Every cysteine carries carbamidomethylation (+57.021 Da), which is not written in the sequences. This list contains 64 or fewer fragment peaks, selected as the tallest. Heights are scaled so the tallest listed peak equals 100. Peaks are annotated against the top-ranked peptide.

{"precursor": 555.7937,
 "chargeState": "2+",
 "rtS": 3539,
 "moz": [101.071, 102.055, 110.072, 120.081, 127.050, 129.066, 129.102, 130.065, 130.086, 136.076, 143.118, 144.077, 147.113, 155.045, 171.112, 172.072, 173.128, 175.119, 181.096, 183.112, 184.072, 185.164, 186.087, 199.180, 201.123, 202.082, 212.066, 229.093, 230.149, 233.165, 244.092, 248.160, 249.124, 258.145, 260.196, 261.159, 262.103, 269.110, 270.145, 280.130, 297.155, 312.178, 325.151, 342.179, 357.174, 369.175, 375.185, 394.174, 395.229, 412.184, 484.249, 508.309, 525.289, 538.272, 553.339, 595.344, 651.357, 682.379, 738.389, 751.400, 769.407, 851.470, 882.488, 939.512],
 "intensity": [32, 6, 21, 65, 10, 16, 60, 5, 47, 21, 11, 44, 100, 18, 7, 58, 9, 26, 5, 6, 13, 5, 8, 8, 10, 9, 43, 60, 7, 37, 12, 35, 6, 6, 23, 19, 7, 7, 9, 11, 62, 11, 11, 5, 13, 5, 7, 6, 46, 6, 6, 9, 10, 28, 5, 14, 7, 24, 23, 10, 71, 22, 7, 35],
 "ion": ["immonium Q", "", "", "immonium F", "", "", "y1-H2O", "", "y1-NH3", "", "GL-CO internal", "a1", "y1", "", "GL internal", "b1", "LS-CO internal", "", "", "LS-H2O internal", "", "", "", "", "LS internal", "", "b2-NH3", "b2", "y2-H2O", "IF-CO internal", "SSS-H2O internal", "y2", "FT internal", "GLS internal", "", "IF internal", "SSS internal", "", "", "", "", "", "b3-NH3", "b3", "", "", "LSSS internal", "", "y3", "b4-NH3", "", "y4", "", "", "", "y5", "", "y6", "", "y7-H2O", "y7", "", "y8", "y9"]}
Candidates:
#1 [Carbamyl]-QGLSSSIFTK	99%
Mods: carbamylation on the N-terminus; Precursor mass error: +1.0 ppm; Share of listed intensity explained: 69%; Bonds covered: 9 of 9; Protein match: Alpha-aminoadipic semialdehyde dehydrogenase (ALDH7A1, P49419); Protein's organism: Homo sapiens; Precursor neutral mass: 1109.573 Da; Order not shown by the fragments: none

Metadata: Organism of origin: Homo sapiens. Sample conditions: material: liver tissue; method: LC-MS/MS, Q Exactive HF. Digestion of the proteins employed trypsin. The method of fragmentation was HCD.